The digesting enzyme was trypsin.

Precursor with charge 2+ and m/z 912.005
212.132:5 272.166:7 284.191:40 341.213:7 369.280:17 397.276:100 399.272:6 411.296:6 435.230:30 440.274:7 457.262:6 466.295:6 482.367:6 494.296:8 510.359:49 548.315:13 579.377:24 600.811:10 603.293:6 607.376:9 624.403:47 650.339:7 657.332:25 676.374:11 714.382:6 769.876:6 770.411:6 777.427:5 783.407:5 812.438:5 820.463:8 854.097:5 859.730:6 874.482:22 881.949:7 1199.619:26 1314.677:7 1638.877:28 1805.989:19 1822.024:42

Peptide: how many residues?
Its length is 17 residues.

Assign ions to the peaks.
272.17 -> y2 | 435.23 -> y3 | 548.32 -> y4 | 676.37 -> y6 | 777.43 -> y7 | 874.48 -> y8 | 1199.62 -> y11 | 657.33 -> y12++ | 770.41 -> y14++ | 1638.88 -> y15 | 284.19 -> b3 | 397.28 -> b4 | 510.36 -> b5 | 624.40 -> b6 | 607.38 -> b6-NH3 | 369.28 -> a4 | 482.37 -> a5 | 341.21 -> int(IIN)

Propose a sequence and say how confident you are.
1) AIVIINPNNPTGALYPR (0.99)